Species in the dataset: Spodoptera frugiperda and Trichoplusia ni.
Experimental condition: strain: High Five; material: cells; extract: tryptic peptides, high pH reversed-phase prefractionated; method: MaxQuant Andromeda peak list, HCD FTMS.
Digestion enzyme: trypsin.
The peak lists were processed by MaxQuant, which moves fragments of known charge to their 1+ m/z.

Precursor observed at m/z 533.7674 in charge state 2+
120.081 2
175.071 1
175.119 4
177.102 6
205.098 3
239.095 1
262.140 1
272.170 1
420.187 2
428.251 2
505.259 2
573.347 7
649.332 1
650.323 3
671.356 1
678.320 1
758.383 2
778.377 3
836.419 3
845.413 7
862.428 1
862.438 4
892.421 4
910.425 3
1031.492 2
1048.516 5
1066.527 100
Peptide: GFSSDELRR
Confidence: 98%
Next best: none
PTMs: none
Monoisotopic mass: 1065.5203 Da
Intensity explained: 82%
Cleavages seen: 4 of 8
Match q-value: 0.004
From protein: Endoplasmic reticulum resident protein 29 (LOC113493769, A0A7E5VHB1)
Taxon: Trichoplusia ni
Precursor neutral mass: 1065.520 Da
Order taken from the database: S3-D5, E6-R8
What each peak is: imm(F) 120.08, y1 175.12, a2 177.10, b2 205.10, y8++ 505.26, y4 573.35, y5-NH3 671.36, y6-NH3 758.38, y7-NH3 845.41, y7 862.44, b8 892.42, precursor 1066.53